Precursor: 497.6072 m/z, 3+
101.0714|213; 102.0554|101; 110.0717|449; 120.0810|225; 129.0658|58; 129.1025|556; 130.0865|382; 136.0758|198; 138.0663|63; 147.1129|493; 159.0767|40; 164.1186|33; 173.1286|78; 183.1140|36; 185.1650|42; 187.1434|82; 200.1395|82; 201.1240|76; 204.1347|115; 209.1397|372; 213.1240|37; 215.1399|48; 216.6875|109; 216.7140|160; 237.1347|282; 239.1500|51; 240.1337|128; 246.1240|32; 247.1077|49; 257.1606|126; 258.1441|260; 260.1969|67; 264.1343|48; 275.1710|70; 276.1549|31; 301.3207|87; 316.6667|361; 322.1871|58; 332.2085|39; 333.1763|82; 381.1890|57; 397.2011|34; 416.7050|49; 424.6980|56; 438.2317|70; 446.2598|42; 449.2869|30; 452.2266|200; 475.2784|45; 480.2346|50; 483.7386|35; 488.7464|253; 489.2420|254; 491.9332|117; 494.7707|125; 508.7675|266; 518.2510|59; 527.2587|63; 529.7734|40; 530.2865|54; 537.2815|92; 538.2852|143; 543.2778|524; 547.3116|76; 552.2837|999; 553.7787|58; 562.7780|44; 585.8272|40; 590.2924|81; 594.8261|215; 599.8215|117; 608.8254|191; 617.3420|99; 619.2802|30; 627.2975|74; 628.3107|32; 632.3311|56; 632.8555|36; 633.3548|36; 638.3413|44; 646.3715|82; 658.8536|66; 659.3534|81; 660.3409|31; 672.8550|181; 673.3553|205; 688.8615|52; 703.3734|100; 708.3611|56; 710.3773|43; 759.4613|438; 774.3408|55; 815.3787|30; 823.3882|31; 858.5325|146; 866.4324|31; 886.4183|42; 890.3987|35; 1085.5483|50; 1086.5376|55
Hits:
* GRRFDEAALSIQK (99%)
PTMs: none | Molecular formula: C64H107N21O20 | Precursor mass error: -0.2 ppm | Matched intensity: 47% | From protein: Gamma-soluble NSF attachment protein (Napg, Q9CWZ7) | Location: 167-179 | Residues whose order the peaks leave open: G1-D5
Annotated peaks:
m/z 552.2837: b10^2
m/z 129.1025: y1-H2O
m/z 543.2778: b10-H2O^2
m/z 147.1129: y1
m/z 130.0865: y1-NH3
m/z 316.6667: b5^2
m/z 508.7675: b9^2
m/z 258.1441: y2-NH3
m/z 120.0810: immonium F
m/z 101.0714: immonium Q
m/z 673.3553: b12^2+i
m/z 452.2266: b8^2
m/z 608.8254: b11^2
m/z 672.8550: b12^2
m/z 257.1606: y2-H2O
m/z 491.9332: precursor-NH3^3
m/z 599.8215: b11-H2O^2
m/z 102.0554: immonium E
m/z 275.1710: y2
m/z 381.1890: b6^2
m/z 632.3311: b5
m/z 1086.5376: b10-NH3
m/z 1085.5483: b10-H2O
m/z 416.7050: b7^2
m/z 886.4183: b8-NH3
m/z 815.3787: b7-NH3
Probably co-isolated: HVLVTLGEK, charge 2, m/z 498.30; its peaks: b2 237.1347, y2 276.1549, y3 333.1763, y4 446.2598, b4 449.2869, y5 547.3116, y7 759.4613, y8 858.5325

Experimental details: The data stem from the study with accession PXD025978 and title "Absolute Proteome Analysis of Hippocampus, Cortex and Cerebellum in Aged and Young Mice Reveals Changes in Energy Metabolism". The sample was sourced from Mus musculus. Conditions of this sample: strain: C57BL/10J; extract: SDS lysate, MED FASP LysC and trypsin digest. The peptides come from proteins digested with trypsin. Run on Q Exactive HF, fragmented with HCD.